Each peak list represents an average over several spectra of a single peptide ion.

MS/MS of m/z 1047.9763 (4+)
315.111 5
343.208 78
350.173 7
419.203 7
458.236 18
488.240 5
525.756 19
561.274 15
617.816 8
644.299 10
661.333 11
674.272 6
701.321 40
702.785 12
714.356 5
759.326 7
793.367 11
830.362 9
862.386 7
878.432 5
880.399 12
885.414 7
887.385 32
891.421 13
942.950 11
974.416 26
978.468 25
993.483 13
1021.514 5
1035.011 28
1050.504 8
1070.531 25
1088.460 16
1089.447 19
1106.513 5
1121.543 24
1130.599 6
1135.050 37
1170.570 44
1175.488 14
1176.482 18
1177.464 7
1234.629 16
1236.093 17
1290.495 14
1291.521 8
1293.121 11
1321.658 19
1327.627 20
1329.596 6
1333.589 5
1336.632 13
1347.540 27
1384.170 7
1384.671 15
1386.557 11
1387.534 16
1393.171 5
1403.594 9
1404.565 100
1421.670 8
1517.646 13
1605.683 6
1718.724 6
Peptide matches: {"RFDTAAMSIGALSPEAHEALAEAMNSIGGNSN[Deamidated]SGEGGEDPAR": "50%", "RFDTAAMSIGALSPEAHEALAEAMNSIGGN[Deamidated]SNSGEGGEDPAR": "45%"}
Organism: Escherichia coli
Ions assigned (best match): 343.208 y3 | 419.203 b3 | 458.236 y4 | 488.240 b9-H2O++ | 525.756 b10++ | 561.274 b11++ | 617.816 b12++ | 644.299 y6 | 661.333 b13++ | 674.272 y14++ | 701.321 y7 | 702.785 y15++ | 759.326 y16++ | 793.367 b7 | 830.362 y8 | 878.432 b17++ | 880.399 b8 | 887.385 y9 | 891.421 b26+++ | 942.950 b18++ | 974.416 y10 | 978.468 b19++ | 993.483 b9 | 1035.011 b20++ | 1050.504 b10 | 1070.531 b21++ | 1089.447 y11 | 1121.543 b11 | 1135.050 b22++ | 1170.570 b23++ | 1176.482 y12 | 1234.629 b12 | 1236.093 b24++ | 1293.121 b25++ | 1321.658 b13 | 1327.627 b26-H2O++ | 1336.632 b26++ | 1347.540 y14 | 1384.170 b27-H2O++ | 1384.671 b27-H2O++ isotope | 1386.557 y15-H2O | 1387.534 y15-NH3 | 1393.171 b27++ | 1404.565 y15 | 1421.670 b28++ | 1517.646 y16 | 1718.724 y18

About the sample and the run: Sample source (organism): Escherichia coli. Note that fragmentation was by HCD.